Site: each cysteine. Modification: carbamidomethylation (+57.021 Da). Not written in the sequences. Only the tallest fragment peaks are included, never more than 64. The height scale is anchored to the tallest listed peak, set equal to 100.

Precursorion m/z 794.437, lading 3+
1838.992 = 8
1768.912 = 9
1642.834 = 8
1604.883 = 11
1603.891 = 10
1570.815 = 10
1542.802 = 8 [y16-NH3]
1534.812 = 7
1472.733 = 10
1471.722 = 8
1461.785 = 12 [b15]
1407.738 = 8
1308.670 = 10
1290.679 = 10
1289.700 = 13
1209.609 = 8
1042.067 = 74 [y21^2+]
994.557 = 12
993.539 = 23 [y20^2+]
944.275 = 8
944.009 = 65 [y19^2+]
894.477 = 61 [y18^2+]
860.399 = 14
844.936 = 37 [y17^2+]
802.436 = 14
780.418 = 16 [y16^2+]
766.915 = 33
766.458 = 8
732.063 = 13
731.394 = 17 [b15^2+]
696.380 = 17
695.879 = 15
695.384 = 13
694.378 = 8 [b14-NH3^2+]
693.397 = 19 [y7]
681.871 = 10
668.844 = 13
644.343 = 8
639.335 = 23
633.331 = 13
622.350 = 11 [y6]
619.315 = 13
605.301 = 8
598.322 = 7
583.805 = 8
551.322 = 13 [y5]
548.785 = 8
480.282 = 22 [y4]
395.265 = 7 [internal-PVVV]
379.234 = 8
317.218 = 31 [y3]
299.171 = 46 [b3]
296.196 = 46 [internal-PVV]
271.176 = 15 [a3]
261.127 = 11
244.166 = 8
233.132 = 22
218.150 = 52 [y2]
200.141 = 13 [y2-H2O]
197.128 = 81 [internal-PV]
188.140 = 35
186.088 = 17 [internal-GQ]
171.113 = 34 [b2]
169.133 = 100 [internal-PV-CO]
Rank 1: LGQPVVVENRPGASGNIAAAYVAK, probability 0.99
Molecular formula: C105H173N31O32; Intensity explained: 64%; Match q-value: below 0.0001; Organism: Cupriavidus metallidurans; Order not fixed by the main ion series: L1-G2, N9-G15, N16-I17, A23-K24

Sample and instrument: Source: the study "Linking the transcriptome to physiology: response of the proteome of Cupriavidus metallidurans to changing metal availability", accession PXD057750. The sample is from Cupriavidus metallidurans CH34. Conditions of this sample: medium: Tris-buffered mineral salt medium with sodium gluconate. Proteolysis was carried out with trypsin. Instrument: Orbitrap Exploris 480; fragmentation: HCD.